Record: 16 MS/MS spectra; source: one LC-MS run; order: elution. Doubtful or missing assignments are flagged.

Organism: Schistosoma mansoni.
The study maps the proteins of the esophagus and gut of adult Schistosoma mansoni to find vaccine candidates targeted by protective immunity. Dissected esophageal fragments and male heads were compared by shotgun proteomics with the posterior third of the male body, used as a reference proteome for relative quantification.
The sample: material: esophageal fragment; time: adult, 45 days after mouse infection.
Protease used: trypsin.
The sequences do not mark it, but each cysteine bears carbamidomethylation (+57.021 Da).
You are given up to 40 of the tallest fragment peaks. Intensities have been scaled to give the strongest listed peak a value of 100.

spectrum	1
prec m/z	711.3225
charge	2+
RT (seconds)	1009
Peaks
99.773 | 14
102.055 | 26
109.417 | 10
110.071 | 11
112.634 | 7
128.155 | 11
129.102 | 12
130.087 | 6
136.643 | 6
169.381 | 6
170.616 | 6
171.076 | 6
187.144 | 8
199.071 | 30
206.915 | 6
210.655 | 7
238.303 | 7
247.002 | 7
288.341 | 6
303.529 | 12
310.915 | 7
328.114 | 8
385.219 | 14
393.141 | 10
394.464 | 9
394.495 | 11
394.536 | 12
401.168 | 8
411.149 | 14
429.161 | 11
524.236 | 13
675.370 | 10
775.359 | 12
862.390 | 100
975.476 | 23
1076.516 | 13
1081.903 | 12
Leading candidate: ESETLSSTSDHTK (prob. 90%)
Explained peaks:
102.06: a1
110.07: immonium H
129.10: y1-H2O
130.09: y1-NH3
199.07: b2-H2O
328.11: b3-H2O
385.22: y3
429.16: b4-H2O
775.36: y7
862.39: y8
975.48: y9
1076.52: y10

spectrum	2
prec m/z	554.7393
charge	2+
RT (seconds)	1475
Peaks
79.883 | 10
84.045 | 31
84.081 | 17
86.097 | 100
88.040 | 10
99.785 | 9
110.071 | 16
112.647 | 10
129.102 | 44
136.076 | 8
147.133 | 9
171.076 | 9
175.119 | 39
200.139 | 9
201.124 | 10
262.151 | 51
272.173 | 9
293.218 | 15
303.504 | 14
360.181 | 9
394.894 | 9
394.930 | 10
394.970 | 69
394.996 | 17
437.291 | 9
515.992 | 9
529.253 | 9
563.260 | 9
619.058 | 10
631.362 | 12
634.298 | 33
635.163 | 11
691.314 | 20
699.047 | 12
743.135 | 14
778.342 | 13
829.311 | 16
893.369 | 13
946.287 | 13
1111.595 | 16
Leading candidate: QSDSGAWDSR (prob. 99%)
Explained peaks:
84.05: immonium Q-NH3
88.04: immonium D
175.12: y1
262.15: y2
563.26: y4
634.30: y5
691.31: y6
778.34: y7
829.31: b8-H2O
893.37: y8

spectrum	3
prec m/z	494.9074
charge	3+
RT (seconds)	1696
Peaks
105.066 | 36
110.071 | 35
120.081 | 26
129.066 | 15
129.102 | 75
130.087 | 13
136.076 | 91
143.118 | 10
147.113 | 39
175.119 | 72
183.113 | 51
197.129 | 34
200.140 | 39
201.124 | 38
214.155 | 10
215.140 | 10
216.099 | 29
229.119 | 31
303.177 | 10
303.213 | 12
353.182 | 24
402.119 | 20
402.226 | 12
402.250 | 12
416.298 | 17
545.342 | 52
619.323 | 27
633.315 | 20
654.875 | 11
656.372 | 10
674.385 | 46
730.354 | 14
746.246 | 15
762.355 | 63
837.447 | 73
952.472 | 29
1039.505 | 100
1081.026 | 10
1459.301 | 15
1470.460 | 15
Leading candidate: LDSQSDYEEIKR (prob. 99%)
Explained peaks:
136.08: immonium Y
175.12: y1
200.14: y3-NH3^2
201.12: a2
216.10: internal-SQ
229.12: b2
303.21: y2
416.30: y3
545.34: y4
656.37: y5-H2O
674.39: y5
837.45: y6
952.47: y7
1039.51: y8

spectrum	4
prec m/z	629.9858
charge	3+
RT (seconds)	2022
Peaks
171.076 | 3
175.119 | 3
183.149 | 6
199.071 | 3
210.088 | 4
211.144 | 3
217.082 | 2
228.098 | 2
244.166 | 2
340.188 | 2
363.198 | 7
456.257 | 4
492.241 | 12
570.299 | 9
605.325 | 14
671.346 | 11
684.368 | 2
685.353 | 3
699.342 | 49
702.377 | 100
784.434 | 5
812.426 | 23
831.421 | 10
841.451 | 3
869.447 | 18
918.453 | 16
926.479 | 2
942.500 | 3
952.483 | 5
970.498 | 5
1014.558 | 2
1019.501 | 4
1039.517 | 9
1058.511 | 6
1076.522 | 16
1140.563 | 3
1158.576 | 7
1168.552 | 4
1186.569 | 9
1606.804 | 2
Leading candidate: VRAENELGTSEPLETSR (prob. 99%)
Explained peaks:
175.12: y1
183.15: internal-PL-CO
199.07: internal-SE-H2O
211.14: internal-PL
217.08: internal-SE
340.19: internal-EPL
363.20: y3
456.26: b4
492.24: y4
570.30: b5
605.33: y5
671.35: a6
684.37: y6-H2O
685.35: y6-NH3
699.34: b6
702.38: y6
784.43: a7
812.43: b7
831.42: y7
841.45: a8
869.45: b8
918.45: y8
942.50: a9
952.48: b9-H2O
970.50: b9
1019.50: y9
1039.52: b10-H2O
1058.51: y10-H2O
1076.52: y10
1158.58: a11
1168.55: b11-H2O
1186.57: b11

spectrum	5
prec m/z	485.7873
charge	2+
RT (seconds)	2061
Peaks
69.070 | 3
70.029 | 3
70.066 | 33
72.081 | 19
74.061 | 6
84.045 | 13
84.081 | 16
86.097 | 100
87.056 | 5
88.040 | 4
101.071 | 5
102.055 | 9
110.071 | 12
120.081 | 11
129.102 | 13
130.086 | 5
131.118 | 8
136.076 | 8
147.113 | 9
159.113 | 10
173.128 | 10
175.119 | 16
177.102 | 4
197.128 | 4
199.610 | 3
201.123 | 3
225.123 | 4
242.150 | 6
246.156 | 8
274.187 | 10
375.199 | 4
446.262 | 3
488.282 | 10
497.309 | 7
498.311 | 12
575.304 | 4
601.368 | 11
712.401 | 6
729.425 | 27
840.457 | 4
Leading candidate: IQQILEAR (prob. 99%)
Explained peaks:
84.05: immonium E-H2O
86.10: immonium L/I
101.07: immonium Q
102.06: immonium E
175.12: y1
225.12: b2-NH3
242.15: b2
246.16: y2
375.20: y3
488.28: y4
601.37: y5
712.40: y6-NH3
729.43: y6
840.46: y7-NH3

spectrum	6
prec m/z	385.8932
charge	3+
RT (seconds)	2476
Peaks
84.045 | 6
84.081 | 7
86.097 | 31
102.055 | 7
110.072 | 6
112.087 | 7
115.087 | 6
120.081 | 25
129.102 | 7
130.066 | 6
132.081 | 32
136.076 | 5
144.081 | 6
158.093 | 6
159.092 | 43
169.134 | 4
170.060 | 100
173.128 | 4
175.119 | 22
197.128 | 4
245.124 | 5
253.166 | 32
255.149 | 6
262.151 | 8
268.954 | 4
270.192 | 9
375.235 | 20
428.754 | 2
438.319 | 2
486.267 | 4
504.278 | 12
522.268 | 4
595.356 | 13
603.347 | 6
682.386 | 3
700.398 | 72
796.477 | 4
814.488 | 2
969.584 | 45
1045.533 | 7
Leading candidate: WLRPVELSR (prob. 99%)
Explained peaks:
84.05: immonium E-H2O
86.10: immonium L/I
102.06: immonium E
112.09: immonium R-NH3
158.09: y1-NH3
159.09: immonium W
169.13: internal-PV-CO
175.12: y1
197.13: internal-PV
245.12: y2-NH3
262.15: y2
270.19: internal-LR
375.24: y3
428.75: y7^2
486.27: y4-H2O
504.28: y4
603.35: y5
682.39: y6-H2O
700.40: y6
969.58: y8

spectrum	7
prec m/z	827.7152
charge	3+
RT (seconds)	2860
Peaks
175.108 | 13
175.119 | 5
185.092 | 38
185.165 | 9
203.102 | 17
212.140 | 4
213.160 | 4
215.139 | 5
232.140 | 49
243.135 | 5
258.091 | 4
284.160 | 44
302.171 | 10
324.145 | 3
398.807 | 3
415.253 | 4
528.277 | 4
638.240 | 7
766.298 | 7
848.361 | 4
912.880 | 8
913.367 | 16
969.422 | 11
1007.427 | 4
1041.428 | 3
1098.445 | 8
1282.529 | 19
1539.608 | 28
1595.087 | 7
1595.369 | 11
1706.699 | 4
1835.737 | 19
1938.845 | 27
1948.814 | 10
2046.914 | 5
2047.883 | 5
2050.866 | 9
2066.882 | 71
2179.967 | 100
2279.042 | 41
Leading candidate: TTVIEIERPCPSGQFQCMDGR (prob. 99%)
Explained peaks:
175.11: a2
175.12: y1
185.09: b2-H2O
185.17: internal-VI-CO
203.10: b2
213.16: internal-VI
215.14: internal-IE-CO
232.14: y2
243.14: internal-IE
258.09: internal-PC
284.16: b3-H2O
302.17: b3
415.25: b4
528.28: internal-EIER
638.24: y5
766.30: y6
848.36: y14^2
912.88: y15^2
913.37: y7
969.42: y16^2
1041.43: y8
1098.45: y9
1282.53: y11
1539.61: y13
2066.88: y17
2179.97: y18
2279.04: y19

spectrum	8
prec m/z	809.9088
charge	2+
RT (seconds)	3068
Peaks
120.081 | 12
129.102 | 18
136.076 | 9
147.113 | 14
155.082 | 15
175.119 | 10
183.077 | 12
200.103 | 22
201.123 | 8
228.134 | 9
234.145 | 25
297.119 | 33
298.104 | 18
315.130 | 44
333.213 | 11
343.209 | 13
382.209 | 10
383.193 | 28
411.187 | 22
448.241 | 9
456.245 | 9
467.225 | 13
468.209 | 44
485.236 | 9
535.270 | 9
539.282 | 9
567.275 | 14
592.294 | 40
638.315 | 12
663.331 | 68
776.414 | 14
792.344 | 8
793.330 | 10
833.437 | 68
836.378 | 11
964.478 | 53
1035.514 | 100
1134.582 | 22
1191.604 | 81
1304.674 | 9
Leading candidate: QADIGVAMGIAGSDVSK (prob. 99%)
Explained peaks:
129.10: y1-H2O
147.11: y1
183.08: b2-NH3
200.10: b2
228.13: internal-GVA
234.15: y2
297.12: b3-H2O
298.10: b3-NH3
315.13: b3
333.21: y3
411.19: b4-NH3
448.24: y4
467.23: b5-H2O
468.21: b5-NH3
485.24: b5
535.27: y5
567.28: b6-NH3
592.29: y6
638.32: b7-NH3
663.33: y7
776.41: y8
833.44: y9
964.48: y10
1035.51: y11
1134.58: y12
1191.60: y13

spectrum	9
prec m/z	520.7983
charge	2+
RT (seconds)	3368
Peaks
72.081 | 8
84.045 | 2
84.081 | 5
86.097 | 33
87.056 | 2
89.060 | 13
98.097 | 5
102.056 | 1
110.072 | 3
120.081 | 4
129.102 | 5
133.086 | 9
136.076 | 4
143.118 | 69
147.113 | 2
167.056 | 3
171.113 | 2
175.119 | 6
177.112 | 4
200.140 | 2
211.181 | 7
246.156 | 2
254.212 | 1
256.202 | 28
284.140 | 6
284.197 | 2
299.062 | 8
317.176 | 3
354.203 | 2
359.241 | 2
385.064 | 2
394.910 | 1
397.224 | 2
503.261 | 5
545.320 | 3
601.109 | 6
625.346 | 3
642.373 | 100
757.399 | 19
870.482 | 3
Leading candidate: GLLWHVSTK (prob. 95%)
Explained peaks:
72.08: immonium V
84.08: immonium K-NH3
86.10: immonium L/I
110.07: immonium H
129.10: y1-H2O
143.12: a2
147.11: y1
171.11: b2
256.20: a3
284.20: b3
397.22: b7^2
757.40: y6
870.48: y7

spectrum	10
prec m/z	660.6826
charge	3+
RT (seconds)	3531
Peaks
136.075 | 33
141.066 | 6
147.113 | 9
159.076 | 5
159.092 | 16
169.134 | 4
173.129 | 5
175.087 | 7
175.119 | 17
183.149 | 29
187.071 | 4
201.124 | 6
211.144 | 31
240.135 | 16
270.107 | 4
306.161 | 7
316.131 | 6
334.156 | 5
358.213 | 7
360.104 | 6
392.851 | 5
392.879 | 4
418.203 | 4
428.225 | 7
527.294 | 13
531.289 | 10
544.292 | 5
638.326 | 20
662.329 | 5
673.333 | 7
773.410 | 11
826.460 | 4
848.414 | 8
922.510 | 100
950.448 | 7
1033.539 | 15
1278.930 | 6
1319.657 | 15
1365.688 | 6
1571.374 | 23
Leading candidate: GTVPLFWEQPGLQVGSHK (prob. 90%)
Explained peaks:
141.07: b2-H2O
147.11: y1
159.08: b2
159.09: immonium W
173.13: internal-TV-CO
183.15: internal-PL-CO
201.12: internal-TV
211.14: internal-PL
240.14: b3-H2O
306.16: internal-FW-CO
316.13: internal-WE
334.16: internal-FW
358.21: internal-PLF
428.23: y4
527.29: y5
544.29: internal-PLFW
638.33: y6-NH3
673.33: internal-PLFWE
922.51: y9
1033.54: y10-NH3
1365.69: y12

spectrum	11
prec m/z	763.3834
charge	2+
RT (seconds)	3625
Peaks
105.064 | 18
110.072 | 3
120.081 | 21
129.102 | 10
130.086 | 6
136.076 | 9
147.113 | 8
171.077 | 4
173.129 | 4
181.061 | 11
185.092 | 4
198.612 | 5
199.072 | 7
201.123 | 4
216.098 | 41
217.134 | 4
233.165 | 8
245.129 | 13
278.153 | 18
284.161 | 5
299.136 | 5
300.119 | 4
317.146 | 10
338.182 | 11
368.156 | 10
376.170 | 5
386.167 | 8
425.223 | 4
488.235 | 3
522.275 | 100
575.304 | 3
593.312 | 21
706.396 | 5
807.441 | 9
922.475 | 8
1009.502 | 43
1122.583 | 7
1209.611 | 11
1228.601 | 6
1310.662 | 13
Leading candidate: SQTSISDTLAPFMK (prob. 99%)
Explained peaks:
120.08: immonium F
129.10: y1-H2O
130.09: y1-NH3
147.11: y1
173.13: internal-SI-CO
199.07: b2-NH3
201.12: internal-SI
216.10: b2
217.13: internal-PF-CO
245.13: internal-PF
278.15: y2
299.14: b3-H2O
300.12: b3-NH3
317.15: b3
376.17: internal-PFM
386.17: b4-H2O
425.22: y3
522.28: y4
593.31: y5
706.40: y6
807.44: y7
922.48: y8
1009.50: y9
1122.58: y10
1209.61: y11
1310.66: y12

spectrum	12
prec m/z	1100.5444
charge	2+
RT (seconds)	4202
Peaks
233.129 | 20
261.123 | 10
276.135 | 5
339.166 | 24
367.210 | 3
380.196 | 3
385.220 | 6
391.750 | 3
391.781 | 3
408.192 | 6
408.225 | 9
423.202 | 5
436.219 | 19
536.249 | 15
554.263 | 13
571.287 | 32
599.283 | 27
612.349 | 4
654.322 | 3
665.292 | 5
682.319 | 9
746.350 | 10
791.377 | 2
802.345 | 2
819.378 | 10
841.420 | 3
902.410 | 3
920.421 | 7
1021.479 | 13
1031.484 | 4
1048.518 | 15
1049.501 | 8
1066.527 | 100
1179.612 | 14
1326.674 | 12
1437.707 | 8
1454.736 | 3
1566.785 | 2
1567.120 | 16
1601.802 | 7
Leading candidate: GTRM[+15.9949]HFAIVYPDSRGTYGR (prob. 60%)
Explained peaks:
536.25: y5-NH3
599.28: b5
746.35: b6
1437.71: y13-NH3
1454.74: y13
1601.80: y14

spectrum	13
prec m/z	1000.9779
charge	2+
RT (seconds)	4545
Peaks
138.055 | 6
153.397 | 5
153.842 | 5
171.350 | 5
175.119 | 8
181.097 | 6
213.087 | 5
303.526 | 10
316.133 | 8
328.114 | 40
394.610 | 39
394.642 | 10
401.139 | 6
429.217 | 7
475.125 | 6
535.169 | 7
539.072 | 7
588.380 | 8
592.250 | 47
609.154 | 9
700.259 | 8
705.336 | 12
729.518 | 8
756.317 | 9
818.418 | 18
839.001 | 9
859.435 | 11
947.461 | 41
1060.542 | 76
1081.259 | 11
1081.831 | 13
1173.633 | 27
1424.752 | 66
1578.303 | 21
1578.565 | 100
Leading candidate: ANPDDPM[+15.9949]ALLELIGACER (prob. 90%)
Explained peaks:
175.12: y1
316.13: internal-PM[+15.9949]A
328.11: internal-PDD
429.22: internal-PM[+15.9949]AL
592.25: y5
705.34: y6
818.42: y7
947.46: y8
1060.54: y9
1173.63: y10
1424.75: y13-CH4SO

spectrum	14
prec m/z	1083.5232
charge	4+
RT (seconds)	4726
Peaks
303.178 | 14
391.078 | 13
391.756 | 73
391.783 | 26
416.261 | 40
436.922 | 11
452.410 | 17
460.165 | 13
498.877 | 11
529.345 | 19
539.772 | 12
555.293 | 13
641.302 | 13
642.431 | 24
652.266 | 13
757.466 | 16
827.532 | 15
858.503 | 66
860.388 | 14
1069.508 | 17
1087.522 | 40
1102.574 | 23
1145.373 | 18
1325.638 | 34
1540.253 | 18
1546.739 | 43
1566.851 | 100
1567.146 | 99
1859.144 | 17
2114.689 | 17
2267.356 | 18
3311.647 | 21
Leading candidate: VQSDEKADLTPEPPFNVGQLEEVDFPMSEDETDLLLQR (prob. 60%)
Explained peaks:
303.18: y2
416.26: y3
460.17: internal-QSDE
529.35: y4
555.29: internal-PPFNV
642.43: y5
858.50: y7
1069.51: b10-H2O
1087.52: b10
1102.57: y9
1546.74: y13

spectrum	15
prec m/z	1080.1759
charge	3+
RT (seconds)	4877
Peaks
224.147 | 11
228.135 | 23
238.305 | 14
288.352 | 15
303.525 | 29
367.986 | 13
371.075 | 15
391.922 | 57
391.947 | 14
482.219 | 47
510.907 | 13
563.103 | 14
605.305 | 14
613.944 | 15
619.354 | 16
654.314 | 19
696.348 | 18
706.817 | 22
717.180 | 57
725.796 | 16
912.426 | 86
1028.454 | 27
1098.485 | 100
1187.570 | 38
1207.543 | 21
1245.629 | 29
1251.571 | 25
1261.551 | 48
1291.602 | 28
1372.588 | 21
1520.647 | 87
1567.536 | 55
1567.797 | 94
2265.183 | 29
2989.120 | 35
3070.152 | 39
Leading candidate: ALDTPADEHDILVNTIMQYADTDTICFR (prob. 90%)
Explained peaks:
482.22: y3
696.35: y5
912.43: y7
1098.49: y9
1261.55: y10
1291.60: b12
1372.59: y11-NH3
1520.65: y12

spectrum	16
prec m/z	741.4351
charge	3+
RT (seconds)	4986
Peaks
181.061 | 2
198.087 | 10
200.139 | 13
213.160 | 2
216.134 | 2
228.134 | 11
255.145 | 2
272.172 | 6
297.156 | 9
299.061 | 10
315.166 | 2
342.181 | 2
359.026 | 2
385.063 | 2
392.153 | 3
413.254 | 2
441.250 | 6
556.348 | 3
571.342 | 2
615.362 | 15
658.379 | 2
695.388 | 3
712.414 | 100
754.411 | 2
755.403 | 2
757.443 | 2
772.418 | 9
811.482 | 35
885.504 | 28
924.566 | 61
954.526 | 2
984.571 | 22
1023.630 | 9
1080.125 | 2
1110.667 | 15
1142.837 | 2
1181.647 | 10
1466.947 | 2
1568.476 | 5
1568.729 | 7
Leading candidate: NLSKISEIVQSVIVPPFVPR (prob. 99%)
Explained peaks:
200.14: a2
213.16: internal-IV
216.13: internal-SK
228.13: b2
255.15: y2-NH3
272.17: y2
297.16: b3-H2O
315.17: b3
342.18: internal-PPF
441.25: internal-VPPF
556.35: b5
615.36: y5
695.39: y6-NH3
712.41: y6
754.41: b7-H2O
772.42: b7
811.48: y7
885.50: b8
924.57: y8
984.57: b9
1023.63: y9
1110.67: y10
1181.65: b11-H2O